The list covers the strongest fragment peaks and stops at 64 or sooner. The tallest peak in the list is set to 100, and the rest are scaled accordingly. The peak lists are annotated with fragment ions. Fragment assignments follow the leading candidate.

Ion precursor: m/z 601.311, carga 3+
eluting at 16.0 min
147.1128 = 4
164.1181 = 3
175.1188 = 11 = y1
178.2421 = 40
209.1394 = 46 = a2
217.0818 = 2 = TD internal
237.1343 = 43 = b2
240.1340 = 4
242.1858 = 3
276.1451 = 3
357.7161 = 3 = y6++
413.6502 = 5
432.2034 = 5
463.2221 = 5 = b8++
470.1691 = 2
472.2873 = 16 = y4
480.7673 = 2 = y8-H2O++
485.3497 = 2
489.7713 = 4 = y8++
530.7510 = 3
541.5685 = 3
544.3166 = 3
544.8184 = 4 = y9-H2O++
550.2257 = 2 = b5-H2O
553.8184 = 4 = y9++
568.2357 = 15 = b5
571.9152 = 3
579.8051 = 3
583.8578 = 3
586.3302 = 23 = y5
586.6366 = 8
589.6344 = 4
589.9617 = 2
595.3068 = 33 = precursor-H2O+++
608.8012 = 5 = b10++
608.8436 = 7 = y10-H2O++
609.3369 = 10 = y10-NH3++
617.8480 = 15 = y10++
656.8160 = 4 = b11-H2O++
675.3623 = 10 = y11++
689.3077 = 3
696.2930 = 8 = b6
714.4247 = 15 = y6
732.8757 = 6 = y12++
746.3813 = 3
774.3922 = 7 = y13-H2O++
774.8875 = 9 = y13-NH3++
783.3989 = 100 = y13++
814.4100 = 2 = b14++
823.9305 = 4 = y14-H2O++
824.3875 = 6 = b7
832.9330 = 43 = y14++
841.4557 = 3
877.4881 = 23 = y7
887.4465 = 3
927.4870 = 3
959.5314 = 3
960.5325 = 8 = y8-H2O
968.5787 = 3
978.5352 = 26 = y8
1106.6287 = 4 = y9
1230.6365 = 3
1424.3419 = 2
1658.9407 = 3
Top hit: HVTDDQKTYKNPSLR
Probability: 99%
Alternative assignments: none found
Theoretical neutral mass: 1800.9119 Da
Explained intensity: 80%
Bonds covered: 12 of 14
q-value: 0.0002
Protein: Adenylyl cyclase-associated protein 2 (CAP2, P40123)
Precursor neutral mass: 1800.911 Da
Order taken from the database: P12-L14

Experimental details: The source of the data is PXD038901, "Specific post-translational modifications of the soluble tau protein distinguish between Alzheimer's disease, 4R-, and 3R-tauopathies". The sample was prepared from Homo sapiens. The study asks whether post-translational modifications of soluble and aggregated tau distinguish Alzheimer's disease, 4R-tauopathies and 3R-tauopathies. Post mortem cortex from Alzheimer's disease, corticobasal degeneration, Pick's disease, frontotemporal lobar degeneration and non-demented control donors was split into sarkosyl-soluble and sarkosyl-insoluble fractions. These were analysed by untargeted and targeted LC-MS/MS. Conditions of this sample: material: post mortem brain cortex. The peptides come from proteins digested with trypsin. Run on Orbitrap Fusion Lumos, fragmented with HCD.